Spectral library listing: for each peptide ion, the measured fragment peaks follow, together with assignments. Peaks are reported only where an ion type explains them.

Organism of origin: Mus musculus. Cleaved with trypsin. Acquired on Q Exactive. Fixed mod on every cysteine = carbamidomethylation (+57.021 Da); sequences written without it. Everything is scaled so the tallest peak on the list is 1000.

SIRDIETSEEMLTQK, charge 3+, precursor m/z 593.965
  173.1275 920 [a2]
  201.1226 492 [b2]
  258.1439 450 [y2-NH3]
  275.1709 226 [y2]
  376.2171 452 [y3]
  472.2524 275 [b4]
  489.3014 304 [y4]
  585.3389 336 [b5]
  620.3428 351 [y5]
  714.3768 1000 [b6]
  749.3873 944 [y6]
  884.4429 358 [b8-H2O]
Confidence: almost certain

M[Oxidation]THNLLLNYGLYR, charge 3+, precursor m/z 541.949
  157.1080 31 [y1-H2O]
  158.0919 70 [y1-NH3]
  175.1186 503 [y1]
  199.1804 640 [int. LL-CO]
  227.1750 205 [int. LL]
  228.1342 78 [int. NL]
  250.1183 87 [int. NY-CO]
  252.1078 55 [int. HN]
  278.1117 52 [int. NY]
  307.1409 58 [b5++]
  321.1547 201 [y2-NH3]
  338.1813 207 [y2]
  436.1923 55 [b4-CH4SO]
  451.2664 168 [y3]
  491.2620 62 [y4-NH3]
  500.1914 390 [b4]
  508.2881 1000 [y4]
  585.2841 192 [a5]
  613.2749 888 [b5]
  671.3498 609 [y5]
  698.3667 147 [a6]
  726.3558 610 [b6]
  768.3692 379 [y6-NH3]
  785.3910 775 [y6]
  839.4396 196 [b7]
  881.4438 411 [y7-NH3]
  898.4730 339 [y7]
  953.4887 70 [b8]
Confidence: almost certain

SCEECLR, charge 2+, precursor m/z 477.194
  175.1188 148 [y1]
  220.0746 85 [a2]
  248.0708 192 [b2]
  288.2048 66 [y2]
  424.6705 37 [y6-H2O++]
  433.6799 37 [y6++]
  448.2327 241 [y3]
  559.2646 45 [y4-H2O]
  577.2754 393 [y4]
  688.3127 136 [y5-H2O]
  706.3181 1000 [y5]
Confidence: almost certain